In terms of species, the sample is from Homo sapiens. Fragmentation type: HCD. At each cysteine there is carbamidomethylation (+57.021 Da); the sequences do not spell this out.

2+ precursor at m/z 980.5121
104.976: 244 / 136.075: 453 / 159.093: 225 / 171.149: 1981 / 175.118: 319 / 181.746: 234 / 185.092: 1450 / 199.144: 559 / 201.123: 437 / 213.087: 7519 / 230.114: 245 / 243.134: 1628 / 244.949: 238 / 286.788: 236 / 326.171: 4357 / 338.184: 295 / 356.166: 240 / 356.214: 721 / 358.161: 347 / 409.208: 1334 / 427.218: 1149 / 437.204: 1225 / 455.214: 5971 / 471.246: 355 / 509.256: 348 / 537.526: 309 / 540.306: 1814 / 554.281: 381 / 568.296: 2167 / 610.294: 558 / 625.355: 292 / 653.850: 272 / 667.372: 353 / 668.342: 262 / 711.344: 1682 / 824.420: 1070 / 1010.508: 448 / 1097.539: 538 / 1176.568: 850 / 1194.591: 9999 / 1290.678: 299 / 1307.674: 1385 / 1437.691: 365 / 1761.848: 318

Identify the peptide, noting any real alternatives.
- VVPDLELPSWLTTGNYR | 99%

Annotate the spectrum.
175.118 y1; 338.184 y2; 610.294 y5; 711.344 y6; 824.420 y7; 1010.508 y8; 1097.539 y9; 1194.591 y10; 1307.674 y11; 199.144 b2; 1176.568 y10-H2O; 171.149 a2; 326.171 int. PDL; 358.161 int. DLE; 427.218 int. ELPS; 455.214 int. PDLE; 471.246 int. DLEL; 568.296 int. PDLEL; 136.075 imm Y; 159.093 imm W